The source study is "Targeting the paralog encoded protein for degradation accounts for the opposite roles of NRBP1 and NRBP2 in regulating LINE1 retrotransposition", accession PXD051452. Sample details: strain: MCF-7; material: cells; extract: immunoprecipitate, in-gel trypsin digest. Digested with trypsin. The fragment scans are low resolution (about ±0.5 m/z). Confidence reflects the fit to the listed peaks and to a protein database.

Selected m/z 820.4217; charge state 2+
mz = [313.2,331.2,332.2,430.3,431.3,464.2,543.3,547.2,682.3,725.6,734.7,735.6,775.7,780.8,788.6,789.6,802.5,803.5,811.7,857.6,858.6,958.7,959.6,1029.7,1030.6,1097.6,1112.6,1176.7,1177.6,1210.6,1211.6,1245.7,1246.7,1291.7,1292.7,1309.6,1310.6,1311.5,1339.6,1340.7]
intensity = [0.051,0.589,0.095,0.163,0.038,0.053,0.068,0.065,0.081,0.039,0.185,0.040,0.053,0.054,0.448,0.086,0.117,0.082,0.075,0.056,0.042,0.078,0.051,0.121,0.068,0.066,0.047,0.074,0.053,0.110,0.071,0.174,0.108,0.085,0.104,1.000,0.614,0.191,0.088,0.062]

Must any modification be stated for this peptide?
Yep: oxidation on M5.

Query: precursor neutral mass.
Subtract 1.00728 from the m/z and multiply the result by 2: 1638.829 Da.

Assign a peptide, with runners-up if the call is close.
GDKYM(ox)ATSQVLVPSK
Estimated confidence: 99%
Other possibilities: n/a

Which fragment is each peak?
[(331.2, "y3"), (430.3, "y4"), (543.3, "y5"), (857.6, "y8"), (958.7, "y9"), (1029.7, "y10"), (1176.7, "y11"), (1339.6, "y12"), (734.7, "y13^2"), (464.2, "b4"), (682.3, "b6"), (1097.6, "b10"), (1210.6, "b11"), (1309.6, "b12"), (313.2, "y3-18"), (1291.7, "b12-18"), (1292.7, "b12-17"), (431.3, "y4+i"), (959.6, "y9+i"), (1030.6, "y10+i"), (1177.6, "y11+i"), (1211.6, "b11+i"), (1310.6, "b12+i"), (1340.7, "y12+i")]

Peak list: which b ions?
b4, b6, b10, b11 and b12.

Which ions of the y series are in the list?
y3, y4, y5, y8, y9, y10, y11, y12 and y13.

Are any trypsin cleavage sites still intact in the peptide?
1, C-terminal to K3.

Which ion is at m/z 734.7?
m/z 734.7 is due to y13^2, that is, the last 13 residues (KYMATSQVLVPSK), charge 2+.